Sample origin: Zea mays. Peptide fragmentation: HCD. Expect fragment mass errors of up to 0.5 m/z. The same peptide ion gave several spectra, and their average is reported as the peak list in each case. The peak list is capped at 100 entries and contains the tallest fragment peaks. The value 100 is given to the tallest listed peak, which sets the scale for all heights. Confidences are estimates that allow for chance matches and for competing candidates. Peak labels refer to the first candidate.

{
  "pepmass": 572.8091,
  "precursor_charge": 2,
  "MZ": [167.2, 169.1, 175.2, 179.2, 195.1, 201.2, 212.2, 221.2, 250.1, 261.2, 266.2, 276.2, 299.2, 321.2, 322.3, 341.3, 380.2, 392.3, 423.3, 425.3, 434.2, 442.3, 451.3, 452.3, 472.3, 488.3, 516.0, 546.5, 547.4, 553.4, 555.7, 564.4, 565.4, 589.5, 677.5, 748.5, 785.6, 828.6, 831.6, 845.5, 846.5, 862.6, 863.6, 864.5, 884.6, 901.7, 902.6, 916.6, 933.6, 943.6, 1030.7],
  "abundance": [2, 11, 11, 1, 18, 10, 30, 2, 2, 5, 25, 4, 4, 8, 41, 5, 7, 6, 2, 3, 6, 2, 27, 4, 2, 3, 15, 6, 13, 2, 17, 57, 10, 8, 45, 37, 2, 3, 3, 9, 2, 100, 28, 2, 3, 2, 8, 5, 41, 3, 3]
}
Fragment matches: 175.2 [y1]; 322.3 [y2]; 451.3 [y3]; 677.5 [y5]; 748.5 [y6]; 862.6 [y7]; 933.6 [y8]; 1030.7 [y9]; 516.0 [y9(2+)]; 212.2 [b2]; 434.2 [y3-NH3]; 546.5 [y4-H2O]; 547.4 [y4-NH3]; 845.5 [y7-NH3]; 916.6 [y8-NH3]; 195.1 [b2-NH3]; 266.2 [b3-NH3]; 380.2 [b4-NH3]; 553.4 [a6]; 452.3 [y3 13C]; 846.5 [y7-NH3 13C]; 863.6 [y7 13C]
Putative peptide: NPANALLEFR
Est. probability: 0.99
Modifications: none
Elemental formula: C51H81N15O15
Intensity explained: 72%
Backbone bonds with an ion: 8 of 9
Residues the ladder does not order: none